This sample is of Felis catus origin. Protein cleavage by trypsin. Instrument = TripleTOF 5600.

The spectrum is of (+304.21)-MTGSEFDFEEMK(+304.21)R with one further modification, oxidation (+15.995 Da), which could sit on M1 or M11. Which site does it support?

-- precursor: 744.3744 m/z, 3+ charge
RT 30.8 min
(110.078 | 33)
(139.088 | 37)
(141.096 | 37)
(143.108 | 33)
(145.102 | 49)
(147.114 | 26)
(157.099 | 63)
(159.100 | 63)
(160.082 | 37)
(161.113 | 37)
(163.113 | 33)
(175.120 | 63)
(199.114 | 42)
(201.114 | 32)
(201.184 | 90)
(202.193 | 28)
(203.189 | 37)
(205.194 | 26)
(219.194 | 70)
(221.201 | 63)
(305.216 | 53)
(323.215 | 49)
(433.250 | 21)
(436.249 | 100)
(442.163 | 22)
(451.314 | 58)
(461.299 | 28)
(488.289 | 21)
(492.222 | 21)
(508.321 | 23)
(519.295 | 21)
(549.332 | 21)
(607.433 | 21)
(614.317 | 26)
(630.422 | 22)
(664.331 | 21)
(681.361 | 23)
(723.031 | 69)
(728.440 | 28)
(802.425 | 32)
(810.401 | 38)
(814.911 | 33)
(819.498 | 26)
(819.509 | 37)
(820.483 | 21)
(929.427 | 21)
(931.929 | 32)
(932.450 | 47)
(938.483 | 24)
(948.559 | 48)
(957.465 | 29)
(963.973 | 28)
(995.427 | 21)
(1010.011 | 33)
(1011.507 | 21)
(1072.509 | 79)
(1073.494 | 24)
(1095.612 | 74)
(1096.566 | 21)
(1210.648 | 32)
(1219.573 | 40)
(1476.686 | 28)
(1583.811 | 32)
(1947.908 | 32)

M11 accounts for b1 at 436.249, b7 at 1072.509 and b8 at 1219.573, which M1 cannot do. The modification is placed on M11, which gives (+304.21)-MTGSEFDFEEM(+15.99)K(+304.21)R.

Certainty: 98%
Fragment ions:
y1: 175.120
tag ion: 305.216
y4-H2O 2+: 433.250
b1: 436.249
b2-H2O: 519.295
y2: 607.433
b4: 681.361
b5: 810.401
y4-CH4SO: 819.509
b6: 957.465
b7: 1072.509
y6-CH4SO: 1095.612
y7-CH4SO: 1210.648
b8: 1219.573